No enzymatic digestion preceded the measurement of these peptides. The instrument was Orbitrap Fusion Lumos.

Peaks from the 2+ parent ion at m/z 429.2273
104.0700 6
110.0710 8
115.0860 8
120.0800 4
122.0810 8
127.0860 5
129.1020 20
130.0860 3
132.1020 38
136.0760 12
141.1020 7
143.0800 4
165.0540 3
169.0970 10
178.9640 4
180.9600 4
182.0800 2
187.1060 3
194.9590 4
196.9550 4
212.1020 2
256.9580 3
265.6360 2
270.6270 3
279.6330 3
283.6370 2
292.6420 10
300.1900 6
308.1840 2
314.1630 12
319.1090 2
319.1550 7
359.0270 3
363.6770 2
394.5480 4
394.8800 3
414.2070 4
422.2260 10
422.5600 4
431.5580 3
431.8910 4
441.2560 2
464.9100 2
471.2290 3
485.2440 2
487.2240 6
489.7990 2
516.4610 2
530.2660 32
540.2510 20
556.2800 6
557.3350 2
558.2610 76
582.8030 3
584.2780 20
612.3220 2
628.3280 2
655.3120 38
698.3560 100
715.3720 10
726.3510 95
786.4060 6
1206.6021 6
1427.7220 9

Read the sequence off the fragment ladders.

Taking the precursor at m/z 429.2273 with its charge of 2+, we get a neutral mass of 856.440 Da.

Beginning at water plus a proton (19.018), read the y ions from the C-terminus:
y1 132.1020: +113.0842 = L/I
y3 300.1900: +168.0880 = a gap that could be A + P
y? 715.3720: +415.1820 = a gap, not read here
y? 786.4060: +71.0340 = A
The whole peptide (MH+) lies 71.04 above the last y ion, matching A

b-ion series, N-terminus onward, starting at 1.007 (a proton):
b2 143.0800: +142.0727 = tentatively A + A
b4 414.2070: +271.1270 = a gap that could be D + R
b5 471.2290: +57.0220 = G
b6 558.2610: +87.0320 = S
b7 655.3120: +97.0510 = P
b8 726.3510: +71.0390 = A
From the last b ion to the whole peptide (MH+ - H2O): 113.09 = L/I

Putting the steps together: AA[271.1270 Da]GSPAL. This is not a full sequence. Any L could be I.

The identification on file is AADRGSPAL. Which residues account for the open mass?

271.1270 Da is DR, whose residues add up to 271.128.
Peptide mass: 856.440 Da (calculated).

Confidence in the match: confident
Identified fragments:
132.1020	y1 +L
300.1900	y3 +PA
715.3720	y7
786.4060	y8 +A
143.0800	b2 +AA
414.2070	b4 +DR
471.2290	b5 +G
558.2610	b6 +S
279.6330	b6 2+
655.3120	b7 +P
726.3510	b8 +A
363.6770	b8 2+
540.2510	b6-H2O
270.6270	b6-H2O 2+
319.1550	b7-H2O 2+
115.0860	a2
530.2660	a6
698.3560	a8
141.1020	PA-CO internal
169.0970	PA internal